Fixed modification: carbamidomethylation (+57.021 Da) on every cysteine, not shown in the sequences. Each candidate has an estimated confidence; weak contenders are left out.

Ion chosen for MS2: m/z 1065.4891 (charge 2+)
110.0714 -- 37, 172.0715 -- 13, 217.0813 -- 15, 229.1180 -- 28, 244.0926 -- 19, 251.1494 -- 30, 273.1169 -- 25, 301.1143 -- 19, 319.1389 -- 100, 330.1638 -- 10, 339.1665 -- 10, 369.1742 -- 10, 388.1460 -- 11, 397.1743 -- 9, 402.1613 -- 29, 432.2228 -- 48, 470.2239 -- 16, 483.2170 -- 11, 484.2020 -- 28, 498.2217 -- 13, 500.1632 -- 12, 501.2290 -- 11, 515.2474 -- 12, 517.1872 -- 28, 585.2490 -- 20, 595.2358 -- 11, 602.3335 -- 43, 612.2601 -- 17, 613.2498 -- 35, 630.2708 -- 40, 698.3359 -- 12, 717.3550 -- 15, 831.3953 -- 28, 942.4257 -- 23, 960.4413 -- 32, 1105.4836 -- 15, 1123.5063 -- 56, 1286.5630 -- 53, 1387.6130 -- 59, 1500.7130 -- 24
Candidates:
* IDTGNELTYYENDGILHY 99%
PTMs: none
Calculated mass: 2128.9589 Da
Mass error: +2.2 ppm
Share of listed intensity explained: 84%
Bonds covered: 13 of 17
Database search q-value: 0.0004
Cleavage: one end was not made by the enzyme
Residues the ladder does not order: I1-D2, G4-N5, G14-I15, H17-Y18
Labelled peaks:
* 319.1389 = y2
* 432.2228 = y3
* 602.3335 = y5
* 717.3550 = y6
* 831.3953 = y7
* 960.4413 = y8
* 1123.5063 = y9
* 1286.5630 = y10
* 1387.6130 = y11
* 229.1180 = b2
* 330.1638 = b3
* 501.2290 = b5
* 630.2708 = b6
* 942.4257 = y8-H2O
* 1105.4836 = y9-H2O
* 369.1742 = b4-H2O
* 483.2170 = b5-H2O
* 484.2020 = b5-NH3
* 612.2601 = b6-H2O
* 613.2498 = b6-NH3
* 172.0715 = int(GN)
* 217.0813 = int(DT)
* 244.0926 = int(NE)
* 251.1494 = int(LH)
* 273.1169 = int(TGN)
* 301.1143 = int(GNE)
* 388.1460 = int(DTGN)
* 402.1613 = int(TGNE)
* 110.0714 = imm(H)

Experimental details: Digestion enzyme: trypsin. Note that the data were acquired on Q Exactive with HCD fragmentation.